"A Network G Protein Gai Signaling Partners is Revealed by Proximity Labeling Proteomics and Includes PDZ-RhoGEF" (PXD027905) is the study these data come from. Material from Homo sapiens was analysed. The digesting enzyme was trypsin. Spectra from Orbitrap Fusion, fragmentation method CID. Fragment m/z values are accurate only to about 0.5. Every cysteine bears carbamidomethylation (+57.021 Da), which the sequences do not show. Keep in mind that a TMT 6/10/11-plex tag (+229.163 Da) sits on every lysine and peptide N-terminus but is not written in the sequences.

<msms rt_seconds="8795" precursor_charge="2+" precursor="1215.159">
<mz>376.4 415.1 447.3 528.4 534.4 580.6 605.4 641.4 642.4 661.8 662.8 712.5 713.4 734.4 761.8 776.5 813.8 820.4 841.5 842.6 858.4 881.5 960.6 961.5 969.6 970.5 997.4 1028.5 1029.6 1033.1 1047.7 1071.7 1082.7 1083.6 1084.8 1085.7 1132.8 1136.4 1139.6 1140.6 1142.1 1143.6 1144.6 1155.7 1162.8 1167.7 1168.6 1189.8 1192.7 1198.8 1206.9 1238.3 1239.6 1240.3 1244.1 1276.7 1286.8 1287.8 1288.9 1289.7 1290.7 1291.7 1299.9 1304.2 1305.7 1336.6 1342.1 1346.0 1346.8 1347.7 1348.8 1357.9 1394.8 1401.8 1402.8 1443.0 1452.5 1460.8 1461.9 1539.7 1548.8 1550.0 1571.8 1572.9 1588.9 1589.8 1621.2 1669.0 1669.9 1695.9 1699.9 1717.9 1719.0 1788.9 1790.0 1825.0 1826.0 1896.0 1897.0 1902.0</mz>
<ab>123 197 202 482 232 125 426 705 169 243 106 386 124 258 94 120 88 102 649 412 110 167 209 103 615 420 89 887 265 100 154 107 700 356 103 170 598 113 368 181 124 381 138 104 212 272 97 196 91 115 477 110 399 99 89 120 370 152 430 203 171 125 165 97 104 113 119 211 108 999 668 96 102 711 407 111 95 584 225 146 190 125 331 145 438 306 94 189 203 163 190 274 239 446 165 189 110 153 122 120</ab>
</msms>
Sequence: GQLLAEQLGFDFFEASAK, 99%
Calculated mass: 2428.3044 Da
Share of listed intensity explained: 68%
Measured neutral mass: 2428.303 Da
Fragment ions: 376.4 (y1 +K), 447.3 (y2 +A), 534.4 (y3 +S), 605.4 (y4 +A), 734.4 (y5 +E), 881.5 (y6 +F), 1028.5 (y7 +F), 1143.6 (y8 +D), 1290.7 (y9 +F), 1347.7 (y10 +G), 1460.8 (y11 +L), 1588.9 (y12 +Q), 1717.9 (y13 +E), 1788.9 (y14 +A), 1902.0 (y15 +L), 415.1 (b2 +GQ), 528.4 (b3 +L), 641.4 (b4 +L), 712.5 (b5 +A), 841.5 (b6 +E), 969.6 (b7 +Q), 1082.7 (b8 +L), 1139.6 (b9 +G), 1286.8 (b10 +F), 1401.8 (b11 +D), 1548.8 (b12 +F), 1695.9 (b13 +F), 1825.0 (b14 +E), 1896.0 (b15 +A), 1571.8 (y12-NH3), 1699.9 (y13-H2O), 642.4 (b4 13C), 713.4 (b5 13C), 842.6 (b6 13C), 970.5 (b7 13C), 1029.6 (y7 13C), 1083.6 (b8 13C), 1140.6 (b9 13C), 1144.6 (y8 13C), 1287.8 (b10 13C), 1291.7 (y9 13C), 1348.8 (y10 13C), 1402.8 (b11 13C), 1461.9 (y11 13C), 1550.0 (b12 13C), 1572.9 (y12-NH3 13C), 1589.8 (y12 13C), 1719.0 (y13 13C), 1790.0 (y14 13C), 1826.0 (b14 13C), 1897.0 (b15 13C)